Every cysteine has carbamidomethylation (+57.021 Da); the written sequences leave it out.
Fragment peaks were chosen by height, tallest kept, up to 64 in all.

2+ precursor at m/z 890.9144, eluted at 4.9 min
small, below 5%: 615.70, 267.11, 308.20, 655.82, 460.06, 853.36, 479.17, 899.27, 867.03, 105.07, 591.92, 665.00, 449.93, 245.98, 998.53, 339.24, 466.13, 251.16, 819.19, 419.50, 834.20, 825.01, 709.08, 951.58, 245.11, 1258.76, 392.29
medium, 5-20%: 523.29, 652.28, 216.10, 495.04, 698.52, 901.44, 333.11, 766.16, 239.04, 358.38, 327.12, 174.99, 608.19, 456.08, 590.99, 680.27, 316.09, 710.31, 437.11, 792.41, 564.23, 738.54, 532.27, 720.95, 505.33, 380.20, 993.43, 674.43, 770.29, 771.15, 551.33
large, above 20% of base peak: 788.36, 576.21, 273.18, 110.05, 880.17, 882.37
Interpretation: SQGLHENNIPDNETGR [secure, 99%]
Share of listed intensity explained: 63%
Neutral mass: 1779.814 Da
Order taken from the database: S1-Q2, P10-D11, N12-E13, T14-G15
Annotated peaks:
imm H: 110.05
y1: 174.99
b2: 216.10
a3: 245.11
b3: 273.18
y3-NH3: 316.09
y3: 333.11
a4: 358.38
a5: 495.04
b5-H2O: 505.33
b5: 523.29
y5: 576.21
b6: 652.28
y12 2+: 698.52
b7: 766.16
y7-H2O: 770.29
y7: 788.36
b8: 880.17
y8: 901.44
b9: 993.43
y9-NH3: 998.53

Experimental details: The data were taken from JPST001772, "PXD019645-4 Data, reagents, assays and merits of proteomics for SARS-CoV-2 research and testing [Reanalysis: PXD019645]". Digestion of the proteins employed trypsin. Acquisition instrument: Orbitrap Fusion Lumos. Fragments were measured at unit resolution, so match them within 0.5 m/z.